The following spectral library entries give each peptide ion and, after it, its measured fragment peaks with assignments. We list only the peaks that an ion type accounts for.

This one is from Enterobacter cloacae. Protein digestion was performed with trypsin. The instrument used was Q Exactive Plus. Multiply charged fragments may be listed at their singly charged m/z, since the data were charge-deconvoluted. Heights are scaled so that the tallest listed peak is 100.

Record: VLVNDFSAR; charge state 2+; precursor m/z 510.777
72.082 75 imm(V)
86.097 91 imm(L/I)
87.056 2 imm(N)
88.040 3 imm(D)
112.088 2 imm(R-NH3)
120.081 7 imm(F)
158.093 3 y1-NH3
175.119 17 y1
185.165 91 a2
213.160 59 b2
214.119 3 internal VN
229.131 2 y2-NH3
246.156 3 y2
312.230 2 b3
316.164 2 y3-NH3
329.145 3 internal VND
333.189 7 y3
480.258 33 y4
595.283 20 y5
692.303 6 y6-NH3
709.328 74 y6
791.367 6 y7-NH3
808.396 100 y7
921.481 15 y8
Probability correct: 99%

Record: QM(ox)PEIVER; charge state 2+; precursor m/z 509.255
72.082 11 imm(V)
84.045 8 imm(E-H2O)
86.097 28 imm(L/I)
101.072 5 a1
102.056 4 imm(E)
158.093 3 y1-NH3
175.120 24 y1
258.091 4 b2-H2O
259.075 8 b2-NH3
276.103 6 b2
304.162 2 y2
340.190 2 internal PEI
403.232 7 y3
516.317 10 y4
645.353 6 y5
742.411 100 y6
Probability correct: 99%

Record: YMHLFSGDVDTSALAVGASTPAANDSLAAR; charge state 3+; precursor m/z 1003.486
228.135 1 internal AVG
299.171 2 internal AVGA
317.194 1 y3
343.198 1 internal SALA
432.170 4 b3
517.312 9 y5
545.255 3 b4
632.339 2 y6
677.297 2 b12++
692.327 3 b5
746.379 4 y7
760.348 3 b14-H2O++
779.353 2 b6
817.419 6 y8
888.455 4 y9
951.402 5 b8
968.484 3 y10-NH3
985.508 100 y10
1050.473 6 b9
1068.537 2 y11-H2O
1086.556 18 y11
1155.571 2 y12-H2O
1165.500 10 b10
1173.587 25 y12
1244.625 12 y13
1266.550 4 b11
1283.635 4 y14-H2O
1301.647 41 y14
1335.573 11 b12-H2O
1353.580 2 b12
1396.628 2 a13
1400.714 9 y15
1406.607 26 b13-H2O
1424.616 18 b13
1471.754 6 y16
1509.699 3 a14
1537.700 14 b14
1590.732 4 b15-H2O
1608.739 17 b15
1764.838 1 b17
Probability correct: 99%

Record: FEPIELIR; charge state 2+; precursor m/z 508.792
84.045 2 imm(E-H2O)
86.097 22 imm(L/I)
102.056 5 imm(E)
120.081 37 imm(F)
175.119 7 y1
183.150 18 internal PI-CO
211.144 6 internal PI
249.124 30 a2
277.119 11 b2
288.202 2 y2
340.188 3 internal EPI
401.288 5 y3
453.272 3 internal PIEL
530.331 30 y4
643.415 18 y5
723.445 2 y6-NH3
740.467 100 y6
851.492 2 y7-H2O
Probability correct: 99%

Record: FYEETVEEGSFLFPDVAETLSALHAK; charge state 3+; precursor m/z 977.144
213.088 9 internal PD
259.093 4 internal EE
283.146 16 a2
293.113 3 internal YE
311.140 7 b2
312.156 7 internal PDV
355.209 5 y3
360.158 3 internal FPD
383.194 3 internal PDVA
422.158 4 internal YEE
440.180 3 b3
539.333 3 y5
569.232 3 b4
626.367 9 y6
652.257 3 b5-H2O
670.274 2 b5
739.452 5 y7
751.324 3 b6-H2O
840.504 10 y8
969.542 12 y9
1040.578 19 y10
1139.629 4 y11
1254.682 5 y12
1333.704 4 y13-H2O
1351.728 100 y13
1498.792 19 y14
1611.875 5 y15
Probability correct: 99%

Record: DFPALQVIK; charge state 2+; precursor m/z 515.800
72.082 28 imm(V)
84.045 9 imm(Q-NH3)
84.082 6 imm(K-NH3)
86.097 100 imm(L/I)
101.072 3 imm(Q)
120.081 35 imm(F)
129.103 8 y1-H2O
130.087 5 y1-NH3
141.103 11 internal PA-CO
147.113 9 y1
169.098 10 internal PA
235.108 46 a2
260.198 3 y2
282.182 3 internal PAL
341.220 4 internal LQV
410.241 10 internal PALQ
509.310 14 internal PALQV
600.410 10 y5
671.446 15 y6
768.500 72 y7
Probability correct: 99%